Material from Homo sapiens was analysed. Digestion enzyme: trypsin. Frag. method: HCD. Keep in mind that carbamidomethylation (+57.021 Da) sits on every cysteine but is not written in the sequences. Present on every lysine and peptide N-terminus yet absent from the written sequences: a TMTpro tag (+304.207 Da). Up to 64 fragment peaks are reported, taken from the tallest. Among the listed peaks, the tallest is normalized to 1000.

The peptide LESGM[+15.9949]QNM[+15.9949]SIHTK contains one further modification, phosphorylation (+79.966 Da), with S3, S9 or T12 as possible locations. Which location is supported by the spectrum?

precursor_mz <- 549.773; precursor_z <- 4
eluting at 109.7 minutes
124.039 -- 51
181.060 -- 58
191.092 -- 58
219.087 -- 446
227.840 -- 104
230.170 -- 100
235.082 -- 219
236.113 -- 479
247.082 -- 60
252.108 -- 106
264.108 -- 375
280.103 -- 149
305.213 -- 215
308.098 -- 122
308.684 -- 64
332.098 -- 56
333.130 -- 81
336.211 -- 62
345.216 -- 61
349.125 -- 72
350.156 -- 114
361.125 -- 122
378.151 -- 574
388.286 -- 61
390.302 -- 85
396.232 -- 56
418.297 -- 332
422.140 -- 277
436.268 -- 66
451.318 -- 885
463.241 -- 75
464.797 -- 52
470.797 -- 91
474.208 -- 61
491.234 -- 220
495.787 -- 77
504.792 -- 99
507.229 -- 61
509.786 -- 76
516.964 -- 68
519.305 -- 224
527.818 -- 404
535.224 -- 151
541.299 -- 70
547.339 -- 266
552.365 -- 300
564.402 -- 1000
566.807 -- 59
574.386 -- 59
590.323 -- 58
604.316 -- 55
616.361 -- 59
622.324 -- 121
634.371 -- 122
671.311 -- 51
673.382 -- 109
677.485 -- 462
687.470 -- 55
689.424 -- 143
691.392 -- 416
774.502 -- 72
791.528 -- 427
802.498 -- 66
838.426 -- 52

S9 carries the modification: LESGM[+15.9949]QNM[+15.9949]S[+79.9663]IHTK. A modification at S9 accounts for y3++ at 345.216, y2+ at 552.365 and y3+ at 689.424, whereas one at T12 does not. The ion evidence from b3+ at 634.371, b4+ at 691.392 and b5+ at 838.426 matches a modified S9 and not a modification on S3.

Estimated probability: 99%
Peak labels: 451.318: y1+ +K; 552.365: y2+ +T; 689.424: y3+ +H; 345.216: y3++; 418.297: b1+ +L; 547.339: b2+ +E; 634.371: b3+ +S; 691.392: b4+ +G; 838.426: b5+ +M[+15.9949]; 336.211: y3-H2O++; 436.268: y5-H3PO4++; 509.786: y6-H3PO4++; 566.807: y7-H3PO4++; 671.311: y8-NH3++; 616.361: b3-H2O+; 673.382: b4-H2O+; 390.302: a1+; 305.213: whole tag